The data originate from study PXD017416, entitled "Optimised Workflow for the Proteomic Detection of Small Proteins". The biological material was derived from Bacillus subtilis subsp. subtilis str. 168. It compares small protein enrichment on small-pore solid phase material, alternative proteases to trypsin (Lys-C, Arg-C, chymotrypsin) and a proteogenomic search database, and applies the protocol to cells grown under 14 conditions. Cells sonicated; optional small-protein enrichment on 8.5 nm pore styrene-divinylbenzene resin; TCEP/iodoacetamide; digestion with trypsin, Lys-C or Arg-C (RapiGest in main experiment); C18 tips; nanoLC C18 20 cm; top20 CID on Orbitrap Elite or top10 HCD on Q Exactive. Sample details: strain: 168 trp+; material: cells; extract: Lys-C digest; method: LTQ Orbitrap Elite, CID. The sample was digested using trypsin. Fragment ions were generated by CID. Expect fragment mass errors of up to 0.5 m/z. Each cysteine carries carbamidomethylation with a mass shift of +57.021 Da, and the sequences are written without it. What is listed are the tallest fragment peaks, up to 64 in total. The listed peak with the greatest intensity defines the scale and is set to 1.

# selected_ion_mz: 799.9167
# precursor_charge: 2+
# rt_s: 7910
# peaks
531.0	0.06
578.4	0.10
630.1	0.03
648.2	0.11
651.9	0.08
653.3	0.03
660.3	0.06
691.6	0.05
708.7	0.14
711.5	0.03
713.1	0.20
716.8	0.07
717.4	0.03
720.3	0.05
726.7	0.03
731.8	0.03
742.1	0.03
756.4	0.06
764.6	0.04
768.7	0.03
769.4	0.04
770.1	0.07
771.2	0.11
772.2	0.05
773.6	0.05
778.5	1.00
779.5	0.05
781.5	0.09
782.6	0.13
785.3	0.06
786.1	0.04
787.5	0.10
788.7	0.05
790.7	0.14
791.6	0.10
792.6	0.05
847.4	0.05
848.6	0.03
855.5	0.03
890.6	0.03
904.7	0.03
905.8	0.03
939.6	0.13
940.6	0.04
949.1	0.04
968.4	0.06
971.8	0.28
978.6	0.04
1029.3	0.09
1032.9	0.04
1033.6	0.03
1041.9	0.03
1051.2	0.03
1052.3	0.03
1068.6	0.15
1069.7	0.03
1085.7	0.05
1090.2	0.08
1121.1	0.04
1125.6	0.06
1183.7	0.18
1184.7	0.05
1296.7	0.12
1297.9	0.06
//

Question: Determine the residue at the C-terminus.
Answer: K = lysine.

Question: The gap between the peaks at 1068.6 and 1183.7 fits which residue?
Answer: The difference is 115.1, which corresponds to aspartate (D), residue mass 115.0.

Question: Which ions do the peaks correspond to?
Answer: y(5) 578.4 | y(8) +FTI 939.6 | y(9) +E 1068.6 | y(10) +D 1183.7 | y(11) +L 1296.7 | y(12)++ +K 713.1 | b(5) 660.3 | p-H2O++ 790.7 | y(8) isotope 940.6 | y(9) isotope 1069.7 | y(10) isotope 1184.7

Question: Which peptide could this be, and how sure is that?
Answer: (+43.01)-MKLDEFTIGQVFK (highly likely, 85%)

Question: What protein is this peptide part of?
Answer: Uncharacterized protein YdeM (ydeM, P96670), residues 1 to 13.

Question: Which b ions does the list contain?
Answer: b5.

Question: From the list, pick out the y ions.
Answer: y5, y8, y9, y10, y11 and y12.